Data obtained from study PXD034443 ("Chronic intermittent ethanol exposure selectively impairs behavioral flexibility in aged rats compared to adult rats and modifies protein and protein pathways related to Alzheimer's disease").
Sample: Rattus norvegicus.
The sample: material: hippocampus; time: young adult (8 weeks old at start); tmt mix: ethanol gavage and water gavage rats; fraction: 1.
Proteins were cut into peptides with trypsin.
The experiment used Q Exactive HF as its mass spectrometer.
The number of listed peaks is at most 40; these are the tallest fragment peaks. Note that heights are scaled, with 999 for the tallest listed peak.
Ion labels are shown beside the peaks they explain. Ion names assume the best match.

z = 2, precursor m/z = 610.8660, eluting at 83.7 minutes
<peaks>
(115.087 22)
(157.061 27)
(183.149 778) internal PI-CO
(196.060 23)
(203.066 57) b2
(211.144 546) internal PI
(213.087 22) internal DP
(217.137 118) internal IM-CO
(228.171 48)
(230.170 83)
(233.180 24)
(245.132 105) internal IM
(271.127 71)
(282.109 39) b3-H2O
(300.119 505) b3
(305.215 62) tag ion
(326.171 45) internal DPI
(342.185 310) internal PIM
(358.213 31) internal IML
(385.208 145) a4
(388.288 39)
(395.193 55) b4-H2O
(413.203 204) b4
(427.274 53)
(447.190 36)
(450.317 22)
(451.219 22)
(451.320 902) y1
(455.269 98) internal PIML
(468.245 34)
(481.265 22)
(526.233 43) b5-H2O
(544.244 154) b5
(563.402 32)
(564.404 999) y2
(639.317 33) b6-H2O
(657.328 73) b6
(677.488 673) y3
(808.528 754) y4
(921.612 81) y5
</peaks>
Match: SDPIMLLK[TMTpro] - 0.99
Molecular formula: C49[13C]7H98N10[15N]2O15S
Calculated monoisotopic mass: 1219.7171 Da
Precursor error: +0.3 ppm
Bond coverage: 6 of 7
Neutral mass: 1219.717 Da
Order not shown by the fragments: S1-D2